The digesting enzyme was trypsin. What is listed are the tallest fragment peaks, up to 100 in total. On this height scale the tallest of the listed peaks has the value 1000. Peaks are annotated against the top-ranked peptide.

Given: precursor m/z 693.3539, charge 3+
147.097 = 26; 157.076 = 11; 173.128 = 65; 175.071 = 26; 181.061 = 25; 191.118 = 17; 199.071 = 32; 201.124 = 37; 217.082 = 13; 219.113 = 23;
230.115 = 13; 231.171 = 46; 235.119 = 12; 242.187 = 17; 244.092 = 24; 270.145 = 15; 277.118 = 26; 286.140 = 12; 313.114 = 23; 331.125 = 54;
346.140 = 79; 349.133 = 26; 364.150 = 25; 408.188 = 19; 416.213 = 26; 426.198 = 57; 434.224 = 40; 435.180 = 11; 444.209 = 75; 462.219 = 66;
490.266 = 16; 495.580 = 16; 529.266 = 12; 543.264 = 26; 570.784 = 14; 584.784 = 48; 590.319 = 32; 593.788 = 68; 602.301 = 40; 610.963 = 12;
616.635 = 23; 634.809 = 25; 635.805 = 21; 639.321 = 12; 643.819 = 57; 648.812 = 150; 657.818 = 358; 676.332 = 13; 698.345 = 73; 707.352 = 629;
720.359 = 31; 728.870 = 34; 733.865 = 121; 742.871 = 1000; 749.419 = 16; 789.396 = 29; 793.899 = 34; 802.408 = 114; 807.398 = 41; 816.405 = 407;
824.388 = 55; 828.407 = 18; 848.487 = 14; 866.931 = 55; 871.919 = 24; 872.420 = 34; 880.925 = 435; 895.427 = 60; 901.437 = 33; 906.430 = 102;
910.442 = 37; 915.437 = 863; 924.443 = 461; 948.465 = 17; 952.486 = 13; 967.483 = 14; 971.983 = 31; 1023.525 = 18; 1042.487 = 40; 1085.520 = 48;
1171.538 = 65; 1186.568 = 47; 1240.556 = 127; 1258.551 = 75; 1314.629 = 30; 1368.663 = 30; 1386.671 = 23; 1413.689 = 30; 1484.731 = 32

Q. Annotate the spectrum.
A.
173.13 internal SL-CO
175.07 b2
191.12 internal AF-CO
199.07 internal ES-H2O
201.12 internal SL
217.08 internal ES
219.11 internal AF
230.12 internal TQ
231.17 y2
242.19 internal LK
244.09 b3-H2O
277.12 internal FE
331.13 b4-H2O
346.14 internal FES-H2O
349.13 b4
364.15 internal FES
434.22 a5
444.21 b5-H2O
462.22 b5
543.26 b11++
584.78 b12-H2O++
590.32 b6
593.79 b12++
643.82 y12-H2O++
648.81 b13-H2O++
657.82 b13++
698.35 b14-H2O++
707.35 b14++
733.87 b15-H2O++
742.87 b15++
807.40 b16-H2O++
816.41 b16++
871.92 b17-H2O++
872.42 b17-NH3++
880.93 b17++
915.44 b18-H2O++
924.44 b18++
948.47 b10
952.49 y18++
971.98 b19-H2O++
1085.52 b11
1186.57 b12
1314.63 b13
1413.69 b14
1484.73 b15

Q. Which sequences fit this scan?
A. SSSSLKPSSSHTQVAFESIV
Estimated confidence: confident, 99%
Other candidates: none

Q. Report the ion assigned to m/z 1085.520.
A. m/z 1085.520 = b11; the first 11 residues (SSSSLKPSSSH), charge 1+.

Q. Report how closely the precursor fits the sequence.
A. Calc. m/z 693.3515, error +3.4 ppm.

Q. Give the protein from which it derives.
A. Probable alpha,alpha-trehalose-phosphate synthase [UDP-forming] 8 (TPS8, Q0WUI9), residues 837 to 856.

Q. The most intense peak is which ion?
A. You are looking at b15++ at m/z 742.871, which corresponds to the first 15 residues (SSSSLKPSSSHTQVA), charge 2+.